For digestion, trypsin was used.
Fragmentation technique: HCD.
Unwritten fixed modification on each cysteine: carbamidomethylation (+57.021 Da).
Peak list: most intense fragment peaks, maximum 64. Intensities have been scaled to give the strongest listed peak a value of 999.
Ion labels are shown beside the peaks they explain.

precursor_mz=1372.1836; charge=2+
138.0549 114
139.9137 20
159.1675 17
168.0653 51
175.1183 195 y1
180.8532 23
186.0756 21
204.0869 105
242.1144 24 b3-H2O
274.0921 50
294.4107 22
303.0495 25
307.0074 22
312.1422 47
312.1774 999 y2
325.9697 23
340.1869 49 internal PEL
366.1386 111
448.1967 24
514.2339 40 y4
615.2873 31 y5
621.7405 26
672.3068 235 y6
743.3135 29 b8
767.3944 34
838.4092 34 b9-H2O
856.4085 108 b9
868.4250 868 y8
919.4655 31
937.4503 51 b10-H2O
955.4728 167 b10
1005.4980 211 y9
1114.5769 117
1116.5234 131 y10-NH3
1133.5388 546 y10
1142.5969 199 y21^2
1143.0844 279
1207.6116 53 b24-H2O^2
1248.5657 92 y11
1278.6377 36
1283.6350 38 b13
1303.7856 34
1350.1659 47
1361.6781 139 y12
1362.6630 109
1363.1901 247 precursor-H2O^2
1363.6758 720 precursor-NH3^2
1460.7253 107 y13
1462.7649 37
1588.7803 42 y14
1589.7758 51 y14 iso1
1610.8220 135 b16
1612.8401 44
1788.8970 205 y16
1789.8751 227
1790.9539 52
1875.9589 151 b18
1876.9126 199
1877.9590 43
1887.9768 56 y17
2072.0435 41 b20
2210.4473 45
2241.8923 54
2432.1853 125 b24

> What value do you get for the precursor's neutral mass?
First m/z − 1.00728, then × 2: 2742.353 Da.

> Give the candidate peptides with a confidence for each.
TSAAEGPELVSLQVLDQHPVGTSDHR
Posterior probability: 99%

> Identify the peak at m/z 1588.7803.
m/z 1588.7803 is assigned as y14, that is, the last 14 residues (QVLDQHPVGTSDHR), charge 1+.